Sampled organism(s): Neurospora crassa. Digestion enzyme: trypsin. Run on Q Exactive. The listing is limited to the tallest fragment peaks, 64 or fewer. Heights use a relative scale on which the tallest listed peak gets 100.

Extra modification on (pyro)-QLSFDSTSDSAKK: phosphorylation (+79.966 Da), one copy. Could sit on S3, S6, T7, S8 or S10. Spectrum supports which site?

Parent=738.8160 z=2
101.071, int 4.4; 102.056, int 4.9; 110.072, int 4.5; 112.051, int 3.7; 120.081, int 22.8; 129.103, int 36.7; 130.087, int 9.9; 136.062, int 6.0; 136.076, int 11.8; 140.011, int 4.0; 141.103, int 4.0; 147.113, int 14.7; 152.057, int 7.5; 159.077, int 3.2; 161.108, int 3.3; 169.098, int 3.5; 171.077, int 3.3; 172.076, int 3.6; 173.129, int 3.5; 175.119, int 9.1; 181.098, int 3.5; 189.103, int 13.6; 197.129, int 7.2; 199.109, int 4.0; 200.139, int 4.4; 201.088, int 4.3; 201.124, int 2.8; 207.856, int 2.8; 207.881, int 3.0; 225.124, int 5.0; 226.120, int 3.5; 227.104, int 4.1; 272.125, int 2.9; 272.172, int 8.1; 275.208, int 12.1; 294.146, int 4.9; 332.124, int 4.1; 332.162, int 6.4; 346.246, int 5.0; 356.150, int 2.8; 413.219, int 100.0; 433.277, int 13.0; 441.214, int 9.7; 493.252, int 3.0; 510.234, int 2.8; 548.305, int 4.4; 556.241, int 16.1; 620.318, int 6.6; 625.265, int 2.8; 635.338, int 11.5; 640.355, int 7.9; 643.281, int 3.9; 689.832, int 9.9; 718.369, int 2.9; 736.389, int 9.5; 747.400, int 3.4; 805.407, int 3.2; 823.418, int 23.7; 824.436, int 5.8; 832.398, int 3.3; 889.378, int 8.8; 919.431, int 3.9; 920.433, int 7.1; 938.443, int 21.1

The position is S3, as in (pyro)-QLS(ph)FDSTSDSAKK. What is seen for y8 at 823.418 and y9 at 938.443 fits S3 and does not fit S6. Agreement with y7 at 736.389, y8 at 823.418 and y9 at 938.443 is found for S3 but not for T7. The signal assigned to y6 at 635.338, y8 at 823.418 and y9 at 938.443 is compatible with S3 and not with S8.

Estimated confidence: confident, 99%
Matched peaks:
mz,ion
147.113,y1
275.208,y2
346.246,y3
433.277,y4
548.305,y5
635.338,y6
736.389,y7
823.418,y8
938.443,y9
225.124,b2
129.103,y1-H2O
130.087,y1-NH3
718.369,y7-H2O
805.407,y8-H2O
920.433,y9-H2O
294.146,b3-H3PO4
441.214,b4-H3PO4
556.241,b5-H3PO4
197.129,a2
689.832,precursor-H3PO4^2+
101.071,immonium Q
120.081,immonium F